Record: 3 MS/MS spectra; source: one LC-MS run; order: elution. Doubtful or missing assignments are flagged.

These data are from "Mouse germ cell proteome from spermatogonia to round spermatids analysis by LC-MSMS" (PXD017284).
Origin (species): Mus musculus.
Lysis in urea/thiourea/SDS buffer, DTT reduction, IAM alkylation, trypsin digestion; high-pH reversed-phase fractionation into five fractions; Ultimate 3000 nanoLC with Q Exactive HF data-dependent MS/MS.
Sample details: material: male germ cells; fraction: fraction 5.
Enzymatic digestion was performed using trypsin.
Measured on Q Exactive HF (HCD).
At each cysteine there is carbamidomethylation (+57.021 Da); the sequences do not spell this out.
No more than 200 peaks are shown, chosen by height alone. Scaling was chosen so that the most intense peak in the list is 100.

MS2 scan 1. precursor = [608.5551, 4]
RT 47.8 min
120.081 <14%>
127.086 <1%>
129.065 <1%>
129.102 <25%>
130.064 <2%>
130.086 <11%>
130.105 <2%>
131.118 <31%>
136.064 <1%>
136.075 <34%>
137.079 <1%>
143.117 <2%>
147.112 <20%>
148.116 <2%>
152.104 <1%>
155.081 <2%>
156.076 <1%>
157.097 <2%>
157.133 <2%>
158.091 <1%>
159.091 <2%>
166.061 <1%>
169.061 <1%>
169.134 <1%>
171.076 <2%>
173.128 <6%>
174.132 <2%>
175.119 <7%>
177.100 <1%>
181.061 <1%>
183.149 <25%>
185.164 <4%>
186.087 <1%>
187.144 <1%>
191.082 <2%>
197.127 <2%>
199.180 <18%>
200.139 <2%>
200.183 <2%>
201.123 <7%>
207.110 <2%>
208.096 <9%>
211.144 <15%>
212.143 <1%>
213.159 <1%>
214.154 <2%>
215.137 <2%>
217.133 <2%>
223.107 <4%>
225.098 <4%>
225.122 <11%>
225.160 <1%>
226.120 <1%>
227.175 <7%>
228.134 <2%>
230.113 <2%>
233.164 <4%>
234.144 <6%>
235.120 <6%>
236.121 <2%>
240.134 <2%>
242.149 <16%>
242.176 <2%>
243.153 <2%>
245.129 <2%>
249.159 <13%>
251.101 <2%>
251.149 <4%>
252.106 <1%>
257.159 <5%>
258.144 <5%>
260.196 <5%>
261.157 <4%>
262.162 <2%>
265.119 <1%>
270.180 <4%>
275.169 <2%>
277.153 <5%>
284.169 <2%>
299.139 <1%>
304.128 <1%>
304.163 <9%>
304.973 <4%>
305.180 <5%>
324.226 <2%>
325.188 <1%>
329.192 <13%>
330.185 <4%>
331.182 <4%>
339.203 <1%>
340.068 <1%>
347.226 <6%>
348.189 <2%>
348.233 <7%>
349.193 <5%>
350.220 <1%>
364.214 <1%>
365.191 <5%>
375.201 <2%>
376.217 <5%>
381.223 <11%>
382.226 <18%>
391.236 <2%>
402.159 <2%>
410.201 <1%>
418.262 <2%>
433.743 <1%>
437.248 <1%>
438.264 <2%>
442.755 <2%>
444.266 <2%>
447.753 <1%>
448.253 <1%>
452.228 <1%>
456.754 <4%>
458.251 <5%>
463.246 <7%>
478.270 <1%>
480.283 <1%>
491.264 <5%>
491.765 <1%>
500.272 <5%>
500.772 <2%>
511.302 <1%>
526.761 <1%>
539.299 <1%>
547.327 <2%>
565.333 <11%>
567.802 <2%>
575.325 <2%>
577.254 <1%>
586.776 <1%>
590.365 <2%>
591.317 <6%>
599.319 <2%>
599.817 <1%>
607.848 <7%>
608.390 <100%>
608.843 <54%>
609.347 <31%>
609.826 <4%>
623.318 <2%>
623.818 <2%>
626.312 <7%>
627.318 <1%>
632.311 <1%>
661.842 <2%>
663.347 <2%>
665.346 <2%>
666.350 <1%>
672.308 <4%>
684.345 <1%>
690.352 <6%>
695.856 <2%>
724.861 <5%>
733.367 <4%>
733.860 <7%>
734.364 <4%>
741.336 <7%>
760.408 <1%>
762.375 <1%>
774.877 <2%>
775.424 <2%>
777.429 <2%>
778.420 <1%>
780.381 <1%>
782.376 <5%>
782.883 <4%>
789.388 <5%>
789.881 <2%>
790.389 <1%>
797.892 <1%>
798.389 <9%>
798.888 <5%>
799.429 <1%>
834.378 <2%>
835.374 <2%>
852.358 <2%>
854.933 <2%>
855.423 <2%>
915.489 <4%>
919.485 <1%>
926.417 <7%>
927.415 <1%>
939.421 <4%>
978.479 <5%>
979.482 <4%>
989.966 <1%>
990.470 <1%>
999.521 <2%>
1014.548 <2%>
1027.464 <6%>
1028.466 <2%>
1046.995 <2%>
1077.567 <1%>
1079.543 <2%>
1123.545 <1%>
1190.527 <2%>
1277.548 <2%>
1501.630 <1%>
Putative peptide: LQPLLNHLSHSYTGQDYSTQK via the M+1 peak
Estimated probability: 99%
Other possibilities: none
What each peak is:
136.075 → imm(Y)
129.102 → y1-H2O
147.112 → y1
242.149 → b2
225.122 → b2-NH3
130.086 → y1-NH3
463.246 → y4
926.417 → y8
741.336 → y6
626.312 → y5
1027.464 → y9
258.144 → y2-NH3
365.191 → internal LNH
376.217 → y3
257.159 → y2-H2O
324.226 → internal PLL
148.116 → y1 isotope
1277.548 → y11
402.159 → internal TGQD
1190.527 → y10
243.153 → b2 isotope
575.325 → internal PLLNH
1028.466 → y9 isotope
275.169 → y2
214.154 → a2
130.105 → y1-H2O isotope
339.203 → b3
989.966 → y17++
927.415 → y8 isotope
627.318 → y5 isotope
990.470 → y17++ isotope
137.079 → imm(Y) isotope

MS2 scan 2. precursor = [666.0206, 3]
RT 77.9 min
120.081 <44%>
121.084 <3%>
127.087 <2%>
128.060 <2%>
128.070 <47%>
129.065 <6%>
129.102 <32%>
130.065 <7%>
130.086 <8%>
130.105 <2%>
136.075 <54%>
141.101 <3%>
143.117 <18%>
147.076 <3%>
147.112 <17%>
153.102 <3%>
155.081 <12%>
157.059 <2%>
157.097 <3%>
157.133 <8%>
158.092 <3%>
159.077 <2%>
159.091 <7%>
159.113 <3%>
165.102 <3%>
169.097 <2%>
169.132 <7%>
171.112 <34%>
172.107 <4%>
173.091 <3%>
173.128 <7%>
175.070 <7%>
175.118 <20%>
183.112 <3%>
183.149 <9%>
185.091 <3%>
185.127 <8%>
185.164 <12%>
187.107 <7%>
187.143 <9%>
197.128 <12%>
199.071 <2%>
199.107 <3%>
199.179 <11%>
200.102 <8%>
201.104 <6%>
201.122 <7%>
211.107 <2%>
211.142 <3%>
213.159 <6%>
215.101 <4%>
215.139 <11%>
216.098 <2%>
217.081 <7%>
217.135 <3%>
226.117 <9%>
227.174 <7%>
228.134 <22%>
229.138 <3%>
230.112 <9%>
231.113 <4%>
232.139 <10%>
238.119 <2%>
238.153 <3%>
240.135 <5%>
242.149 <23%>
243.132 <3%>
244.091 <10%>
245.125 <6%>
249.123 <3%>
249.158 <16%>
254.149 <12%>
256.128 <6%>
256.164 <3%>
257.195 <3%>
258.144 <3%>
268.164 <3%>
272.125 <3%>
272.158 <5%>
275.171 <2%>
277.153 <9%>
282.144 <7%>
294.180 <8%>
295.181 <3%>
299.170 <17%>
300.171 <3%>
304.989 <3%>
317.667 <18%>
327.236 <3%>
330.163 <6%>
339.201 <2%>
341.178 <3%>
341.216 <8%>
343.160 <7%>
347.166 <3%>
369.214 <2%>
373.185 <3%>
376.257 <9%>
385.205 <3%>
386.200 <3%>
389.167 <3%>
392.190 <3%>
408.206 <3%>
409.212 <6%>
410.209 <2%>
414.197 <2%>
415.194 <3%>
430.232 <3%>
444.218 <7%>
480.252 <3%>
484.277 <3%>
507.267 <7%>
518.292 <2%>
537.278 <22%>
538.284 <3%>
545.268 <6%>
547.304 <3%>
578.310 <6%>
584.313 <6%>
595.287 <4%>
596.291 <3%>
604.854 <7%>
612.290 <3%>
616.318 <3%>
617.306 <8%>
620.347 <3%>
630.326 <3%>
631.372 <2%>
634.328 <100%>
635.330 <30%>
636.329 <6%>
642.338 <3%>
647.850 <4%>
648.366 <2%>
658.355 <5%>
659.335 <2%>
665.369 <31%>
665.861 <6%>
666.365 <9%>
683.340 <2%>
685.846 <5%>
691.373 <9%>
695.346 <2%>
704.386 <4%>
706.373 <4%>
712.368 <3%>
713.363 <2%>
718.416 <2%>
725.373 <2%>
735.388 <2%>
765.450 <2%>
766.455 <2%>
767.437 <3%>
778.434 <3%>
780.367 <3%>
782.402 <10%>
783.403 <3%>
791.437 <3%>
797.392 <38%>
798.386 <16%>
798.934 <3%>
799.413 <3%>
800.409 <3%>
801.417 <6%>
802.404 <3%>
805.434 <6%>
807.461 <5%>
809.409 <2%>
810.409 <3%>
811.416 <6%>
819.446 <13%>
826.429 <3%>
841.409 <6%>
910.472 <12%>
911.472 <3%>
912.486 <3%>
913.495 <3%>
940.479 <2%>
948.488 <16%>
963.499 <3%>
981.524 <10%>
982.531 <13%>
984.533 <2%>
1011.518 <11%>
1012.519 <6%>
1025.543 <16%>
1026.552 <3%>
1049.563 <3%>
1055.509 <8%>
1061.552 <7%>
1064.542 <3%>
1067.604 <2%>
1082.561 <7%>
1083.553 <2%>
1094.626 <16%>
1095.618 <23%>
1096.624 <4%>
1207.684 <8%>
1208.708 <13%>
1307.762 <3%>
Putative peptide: VAALEASGTLATLYPGAFSR via the M+1 peak
Estimated probability: 99%
Other possibilities: none
What each peak is:
634.328 → y6
136.075 → imm(Y)
120.081 → imm(F)
797.392 → y7
171.112 → b2
635.330 → y6 isotope
242.149 → b3
537.278 → y5
175.118 → y1
317.667 → y6++
143.117 → a2
948.488 → y19++
254.149 → internal GTL-H2O
910.472 → y8
1011.518 → y9
782.402 → b9-H2O
226.117 → internal PGA
617.306 → y6-NH3
1082.561 → y10
636.329 → y6 2nd isotope
801.417 → b9 isotope
1012.519 → y9 isotope
245.125 → y2-NH3
272.158 → internal GTL
911.472 → y8 isotope
538.284 → y5 isotope
800.409 → b9
153.102 → b2-H2O
392.190 → y3-NH3
1064.542 → y10-H2O
780.367 → y7-NH3
385.205 → internal AALE
616.318 → y6-H2O
712.368 → y14-NH3++
121.084 → imm(F) isotope
256.164 → internal AAL
484.277 → b5
480.252 → y4
158.092 → y1-NH3
783.403 → b9-H2O isotope
373.185 → internal PGAF
642.338 → b7
216.098 → internal ASG
984.533 → b11

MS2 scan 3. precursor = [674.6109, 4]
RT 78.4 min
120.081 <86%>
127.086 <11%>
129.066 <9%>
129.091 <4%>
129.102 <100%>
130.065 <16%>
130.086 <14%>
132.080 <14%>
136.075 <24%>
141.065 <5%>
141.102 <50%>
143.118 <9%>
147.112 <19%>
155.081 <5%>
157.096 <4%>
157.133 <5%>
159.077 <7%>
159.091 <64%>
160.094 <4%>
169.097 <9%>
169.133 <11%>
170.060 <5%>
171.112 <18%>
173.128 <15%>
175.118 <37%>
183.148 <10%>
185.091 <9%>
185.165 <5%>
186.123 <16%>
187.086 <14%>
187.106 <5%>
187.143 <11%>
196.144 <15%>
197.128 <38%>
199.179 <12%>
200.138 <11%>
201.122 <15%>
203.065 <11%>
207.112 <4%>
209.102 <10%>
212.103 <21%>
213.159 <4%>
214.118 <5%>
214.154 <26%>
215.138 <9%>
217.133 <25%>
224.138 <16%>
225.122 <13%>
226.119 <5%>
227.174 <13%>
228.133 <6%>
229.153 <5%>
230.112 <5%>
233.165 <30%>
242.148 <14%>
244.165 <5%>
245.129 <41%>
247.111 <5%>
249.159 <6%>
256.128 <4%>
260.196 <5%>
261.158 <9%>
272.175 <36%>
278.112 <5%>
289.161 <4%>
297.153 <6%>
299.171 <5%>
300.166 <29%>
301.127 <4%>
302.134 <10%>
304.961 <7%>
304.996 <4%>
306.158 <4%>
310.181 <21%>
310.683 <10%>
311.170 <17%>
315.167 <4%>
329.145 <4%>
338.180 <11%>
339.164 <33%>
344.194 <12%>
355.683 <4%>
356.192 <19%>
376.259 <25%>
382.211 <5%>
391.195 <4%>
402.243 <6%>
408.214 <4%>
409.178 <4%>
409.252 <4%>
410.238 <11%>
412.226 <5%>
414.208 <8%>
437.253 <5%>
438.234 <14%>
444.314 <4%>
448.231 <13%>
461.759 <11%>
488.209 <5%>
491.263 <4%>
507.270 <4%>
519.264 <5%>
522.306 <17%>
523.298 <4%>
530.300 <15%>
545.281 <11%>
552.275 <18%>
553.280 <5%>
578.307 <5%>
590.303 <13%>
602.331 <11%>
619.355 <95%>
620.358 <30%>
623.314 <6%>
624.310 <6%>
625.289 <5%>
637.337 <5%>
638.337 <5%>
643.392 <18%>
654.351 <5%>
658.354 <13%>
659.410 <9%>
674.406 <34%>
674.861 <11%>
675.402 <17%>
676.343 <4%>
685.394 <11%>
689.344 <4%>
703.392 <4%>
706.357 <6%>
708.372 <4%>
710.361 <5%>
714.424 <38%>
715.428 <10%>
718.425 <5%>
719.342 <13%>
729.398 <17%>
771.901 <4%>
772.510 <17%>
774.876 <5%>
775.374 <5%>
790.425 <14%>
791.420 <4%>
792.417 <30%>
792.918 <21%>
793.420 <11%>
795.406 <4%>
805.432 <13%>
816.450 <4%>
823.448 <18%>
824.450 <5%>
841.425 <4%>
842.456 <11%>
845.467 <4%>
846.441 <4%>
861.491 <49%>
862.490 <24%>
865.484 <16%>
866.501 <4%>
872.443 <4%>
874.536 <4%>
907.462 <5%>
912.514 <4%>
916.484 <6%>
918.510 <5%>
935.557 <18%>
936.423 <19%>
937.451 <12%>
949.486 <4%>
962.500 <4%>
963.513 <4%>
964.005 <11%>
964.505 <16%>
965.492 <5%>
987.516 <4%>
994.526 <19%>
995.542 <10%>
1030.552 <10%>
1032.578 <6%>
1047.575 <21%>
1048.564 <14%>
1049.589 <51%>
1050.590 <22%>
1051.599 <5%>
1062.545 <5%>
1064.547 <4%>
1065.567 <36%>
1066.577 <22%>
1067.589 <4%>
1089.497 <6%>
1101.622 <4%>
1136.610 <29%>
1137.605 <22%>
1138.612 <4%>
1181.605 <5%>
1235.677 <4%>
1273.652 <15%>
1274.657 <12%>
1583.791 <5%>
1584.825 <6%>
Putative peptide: QLNVN[Deamidated]AKPFVPNVHAAEFVPSFLR
Estimated probability: 70%
Other possibilities: QLNVNAKPFVPN[Deamidated]VHAAEFVPSFLR (10%)
The peaks do not settle the modification site.
What each peak is, assuming the first:
619.355 → y5
120.081 → imm(F)
175.118 → y1
1065.567 → y9
339.164 → b3-NH3
792.417 → y14++
620.358 → y5 isotope
1136.610 → y10
214.154 → a2
1066.577 → y9 isotope
1137.605 → y10 isotope
792.918 → y14++ isotope
1047.575 → y9-H2O
310.181 → y5++
994.526 → y8
356.192 → b3
552.275 → b5-H2O
311.170 → internal VPN
522.306 → y4
224.138 → b2-H2O
865.484 → y7
964.505 → y17++ isotope
1273.652 → y11
242.148 → b2
1048.564 → y9-NH3
438.234 → b4-NH3
590.303 → internal PNVHAA
225.122 → b2-NH3
448.231 → internal PNVH
344.194 → internal PFV
1274.657 → y11 isotope
842.456 → b16-H2O++
602.331 → y5-NH3
338.180 → b3-H2O
964.005 → y17++
793.420 → y14++ 2nd isotope
410.238 → internal VPNV
1030.552 → b19-NH3++
310.683 → y5++ isotope
995.542 → b9-H2O
624.310 → b6-NH3
623.314 → b6-H2O
553.280 → b5-H2O isotope
519.264 → internal PNVHA
437.253 → b4-H2O
718.425 → y6
637.337 → y11++
907.462 → b17-NH3++
507.270 → b9++
1067.589 → y9 2nd isotope
315.167 → internal N[Deamidated]AK
1138.612 → y10 2nd isotope
329.145 → internal NVN[Deamidated]
771.901 → b14-NH3++